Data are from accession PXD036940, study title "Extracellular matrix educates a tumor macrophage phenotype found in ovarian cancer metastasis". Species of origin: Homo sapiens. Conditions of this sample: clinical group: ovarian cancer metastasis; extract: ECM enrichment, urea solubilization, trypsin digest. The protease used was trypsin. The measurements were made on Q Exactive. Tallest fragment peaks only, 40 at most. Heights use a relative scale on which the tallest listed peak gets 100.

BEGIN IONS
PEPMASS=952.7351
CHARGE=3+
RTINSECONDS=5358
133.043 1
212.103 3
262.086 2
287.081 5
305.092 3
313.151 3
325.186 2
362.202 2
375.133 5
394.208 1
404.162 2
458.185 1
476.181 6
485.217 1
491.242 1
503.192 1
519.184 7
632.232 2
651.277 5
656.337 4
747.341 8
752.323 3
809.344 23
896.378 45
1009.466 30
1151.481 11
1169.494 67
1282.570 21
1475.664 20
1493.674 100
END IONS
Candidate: [+43.0058]-TC[+57.0215]VDVNEC[+57.0215]DLNPNIC[+57.0215]LSGTC[+57.0215]ENTK, probability 90%
Mods: carbamylation on the N-terminus, carbamidomethylation on C2, carbamidomethylation on C8, carbamidomethylation on C15 and carbamidomethylation on C20
Calculated mass: 2855.1830 Da
Matched intensity: 96%
From protein: Fibrillin-1 (FBN1, P35555)
Residues: 1277-1300
Organism: Homo sapiens
Fragment ions: 362.202 [y3], 491.242 [y4], 651.277 [y5], 752.323 [y6], 809.344 [y7], 896.378 [y8], 1009.466 [y9], 1169.494 [y10], 1282.570 [y11], 1493.674 [y13], 747.341 [y13++], 305.092 [b2], 404.162 [b3], 519.184 [b4], 1151.481 [y10-H2O], 1475.664 [y13-H2O], 287.081 [b2-H2O], 212.103 [NP internal], 262.086 [TC[+57.0215] internal], 325.186 [LNP internal], 375.133 [C[+57.0215]VD internal], 458.185 [DVNE internal], 485.217 [PNIC[+57.0215] internal], 503.192 [VNEC[+57.0215] internal], 133.043 [imm. C(cam)]